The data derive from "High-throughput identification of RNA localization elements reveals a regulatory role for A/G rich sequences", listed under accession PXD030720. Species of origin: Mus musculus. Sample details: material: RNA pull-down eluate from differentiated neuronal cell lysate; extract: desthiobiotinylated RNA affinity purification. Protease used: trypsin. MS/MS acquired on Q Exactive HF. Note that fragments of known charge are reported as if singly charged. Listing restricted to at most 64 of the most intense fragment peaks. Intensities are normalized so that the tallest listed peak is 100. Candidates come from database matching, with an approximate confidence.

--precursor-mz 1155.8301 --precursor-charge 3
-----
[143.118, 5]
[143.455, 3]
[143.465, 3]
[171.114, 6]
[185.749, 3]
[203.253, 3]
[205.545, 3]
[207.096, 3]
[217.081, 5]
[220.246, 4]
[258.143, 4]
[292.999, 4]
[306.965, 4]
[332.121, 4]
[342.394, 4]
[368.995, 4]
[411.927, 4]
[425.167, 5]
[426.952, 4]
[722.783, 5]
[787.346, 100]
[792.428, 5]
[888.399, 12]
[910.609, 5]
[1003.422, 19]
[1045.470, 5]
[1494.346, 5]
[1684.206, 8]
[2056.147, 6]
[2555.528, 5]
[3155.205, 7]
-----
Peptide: AVSDWIDEQEKGNSELSEAENMDTPPDDESK - 60%
Measured neutral mass: 3464.468 Da
Ion assignments: 787.346 = y7, 888.399 = y8, 1003.422 = y9, 171.114 = b2, 258.143 = b3, 143.118 = a2, 217.081 = internal SE, 425.167 = internal PPDD